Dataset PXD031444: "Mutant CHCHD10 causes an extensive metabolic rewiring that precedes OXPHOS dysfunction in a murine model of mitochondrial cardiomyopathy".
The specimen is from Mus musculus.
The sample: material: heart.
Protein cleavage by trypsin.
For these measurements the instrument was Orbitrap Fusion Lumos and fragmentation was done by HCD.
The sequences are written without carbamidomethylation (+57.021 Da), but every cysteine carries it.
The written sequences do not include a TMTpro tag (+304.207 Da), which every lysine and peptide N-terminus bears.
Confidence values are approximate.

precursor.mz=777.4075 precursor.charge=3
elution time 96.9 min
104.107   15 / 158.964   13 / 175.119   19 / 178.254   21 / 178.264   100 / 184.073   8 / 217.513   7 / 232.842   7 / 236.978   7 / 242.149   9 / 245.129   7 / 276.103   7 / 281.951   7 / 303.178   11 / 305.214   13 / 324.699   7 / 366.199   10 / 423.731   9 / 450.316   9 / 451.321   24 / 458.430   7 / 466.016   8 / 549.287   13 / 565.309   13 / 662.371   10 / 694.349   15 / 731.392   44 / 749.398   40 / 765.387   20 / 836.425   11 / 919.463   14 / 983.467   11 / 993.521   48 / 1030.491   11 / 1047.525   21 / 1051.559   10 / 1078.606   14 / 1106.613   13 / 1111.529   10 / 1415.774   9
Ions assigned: y1+ (175.119); internal IQ (242.149); internal PF (245.129); internal QM(ox) (276.103); y2+ (303.178); tag ion (305.214); b2+ (549.287); y4+ (565.309); b3+ (662.371); y5+ (694.349); b4-H2O+ (731.392); b4+ (749.398); y6+ (765.387); y7+ (836.425); y8-CH4SO+ (919.463); y8+ (983.467); b6+ (993.521); y9-CH4SO+ (1047.525); a7+ (1078.606); b7+ (1106.613); y9+ (1111.529)
Proposed sequence: EDLSPFIIQM(ox)AAEYVQR
Certainty: high
Molecular formula: C98[13C]7H165N23[15N]2O32S
Theoretical neutral mass: 2329.1949 Da
Precursor error: +2.5 ppm
Bonds covered: 13 of 16
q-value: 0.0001
Protein match: Nidogen-1 (Nid1, P10493)
Residues: 124-140
Organism: Mus musculus